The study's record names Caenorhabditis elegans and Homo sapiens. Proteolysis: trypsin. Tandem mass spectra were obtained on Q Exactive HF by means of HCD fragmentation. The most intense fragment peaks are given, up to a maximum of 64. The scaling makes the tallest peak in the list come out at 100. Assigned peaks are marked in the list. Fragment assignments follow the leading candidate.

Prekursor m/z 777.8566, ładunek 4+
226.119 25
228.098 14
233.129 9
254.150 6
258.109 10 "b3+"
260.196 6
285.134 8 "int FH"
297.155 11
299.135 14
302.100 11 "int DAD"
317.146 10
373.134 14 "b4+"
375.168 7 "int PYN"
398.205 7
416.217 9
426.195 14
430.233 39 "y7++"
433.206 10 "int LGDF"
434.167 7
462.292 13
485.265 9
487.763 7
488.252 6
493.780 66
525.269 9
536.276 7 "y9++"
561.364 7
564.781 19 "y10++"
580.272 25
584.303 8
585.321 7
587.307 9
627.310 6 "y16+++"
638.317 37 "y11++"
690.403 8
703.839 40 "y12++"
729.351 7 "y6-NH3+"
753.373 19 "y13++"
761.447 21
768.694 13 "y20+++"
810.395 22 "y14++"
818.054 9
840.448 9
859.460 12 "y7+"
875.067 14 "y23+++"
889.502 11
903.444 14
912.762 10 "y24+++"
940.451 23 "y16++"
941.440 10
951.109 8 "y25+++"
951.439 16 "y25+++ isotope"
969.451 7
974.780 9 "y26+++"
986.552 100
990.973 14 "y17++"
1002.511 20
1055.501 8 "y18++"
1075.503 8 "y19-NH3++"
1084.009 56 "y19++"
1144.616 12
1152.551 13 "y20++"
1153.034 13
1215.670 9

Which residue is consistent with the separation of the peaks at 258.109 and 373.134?
The peaks are 115.025 apart, matching aspartate (D) with residue mass 115.027.

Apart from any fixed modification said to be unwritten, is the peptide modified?
Yes, it is modified: carbamidomethylation on C23.

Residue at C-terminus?
The residue is arginine (R).

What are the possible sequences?
ADADLGDFHGETPYNVMFGPDIC[+57.0215]GPTRR - secure